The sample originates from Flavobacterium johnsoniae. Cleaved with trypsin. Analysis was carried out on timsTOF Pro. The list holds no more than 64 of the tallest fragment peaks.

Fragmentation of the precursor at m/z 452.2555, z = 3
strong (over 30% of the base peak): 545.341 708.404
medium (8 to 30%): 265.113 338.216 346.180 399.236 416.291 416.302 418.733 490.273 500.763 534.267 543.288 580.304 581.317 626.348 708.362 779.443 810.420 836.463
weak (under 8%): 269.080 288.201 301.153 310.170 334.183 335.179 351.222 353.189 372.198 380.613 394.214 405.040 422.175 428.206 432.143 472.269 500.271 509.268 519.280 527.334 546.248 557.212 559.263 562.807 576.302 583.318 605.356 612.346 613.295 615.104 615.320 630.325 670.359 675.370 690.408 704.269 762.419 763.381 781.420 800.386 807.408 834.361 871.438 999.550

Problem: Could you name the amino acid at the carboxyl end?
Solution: K, that is, lysine.

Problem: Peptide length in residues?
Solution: Number of residues: 11.

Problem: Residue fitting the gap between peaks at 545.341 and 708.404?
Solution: Observed 163.063, residue mass 163.063, matched to tyrosine (Y).

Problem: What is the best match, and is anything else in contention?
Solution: NKIYGAYELRK, probability 99%

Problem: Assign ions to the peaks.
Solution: 338.22 b3-H2O; 399.24 internal ELR; 416.30 y3; 418.73 y7++; 500.27 y8++; 527.33 y4-H2O; 545.34 y4; 612.35 y10-NH3++; 630.33 b6-NH3; 708.40 y5; 762.42 y6-NH3; 779.44 y6; 810.42 b7; 836.46 y7